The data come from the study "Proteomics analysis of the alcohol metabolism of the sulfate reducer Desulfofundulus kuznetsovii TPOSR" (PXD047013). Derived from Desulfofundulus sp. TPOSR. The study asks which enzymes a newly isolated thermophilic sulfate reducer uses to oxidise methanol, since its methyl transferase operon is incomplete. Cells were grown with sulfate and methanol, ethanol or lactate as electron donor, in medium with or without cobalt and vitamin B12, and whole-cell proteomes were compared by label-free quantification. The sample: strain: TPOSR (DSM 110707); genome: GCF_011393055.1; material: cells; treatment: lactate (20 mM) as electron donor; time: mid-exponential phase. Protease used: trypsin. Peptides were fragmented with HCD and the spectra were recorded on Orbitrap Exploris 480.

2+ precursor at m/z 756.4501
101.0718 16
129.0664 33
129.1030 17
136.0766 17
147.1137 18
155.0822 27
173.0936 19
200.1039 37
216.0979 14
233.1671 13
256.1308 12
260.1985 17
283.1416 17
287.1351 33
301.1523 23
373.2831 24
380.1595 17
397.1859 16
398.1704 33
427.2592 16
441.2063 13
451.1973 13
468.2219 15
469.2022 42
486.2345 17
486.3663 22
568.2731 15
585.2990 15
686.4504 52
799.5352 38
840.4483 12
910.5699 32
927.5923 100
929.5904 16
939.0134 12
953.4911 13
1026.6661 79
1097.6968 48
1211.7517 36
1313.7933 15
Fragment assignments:
m/z 147.11: y1 +K
m/z 260.20: y2 +I
m/z 373.28: y3 +L
m/z 486.37: y4 +L
m/z 686.45: y6 +AE
m/z 799.54: y7 +I
m/z 927.59: y8 +Q
m/z 1026.67: y9 +V
m/z 1097.70: y10 +A
m/z 1211.75: y11 +N
m/z 129.07: b2 +GA
m/z 200.10: b3 +A
m/z 301.15: b4 +T
m/z 486.23: b6 +NA
m/z 585.30: b7 +V
m/z 129.10: y1-18
m/z 910.57: y8-17
m/z 283.14: b4-18
m/z 397.19: b5-18
m/z 398.17: b5-17
m/z 468.22: b6-18
m/z 469.20: b6-17
m/z 568.27: b7-17
m/z 101.07: a2
m/z 155.08: internal AT-18
m/z 173.09: internal AT
m/z 216.10: internal TN
m/z 287.14: internal ATN
m/z 427.26: internal IAEL
Candidate: GAATNAVQIAELLIK 99%
PTMs: none; Calculated monoisotopic mass: 1510.8719 Da; Mass error: +9.1 ppm; Cleavages seen: 12 of 14; Protein match: Aspartate-semialdehyde dehydrogenase (asd, A0A1M6B6U7); Protein positions: 316-330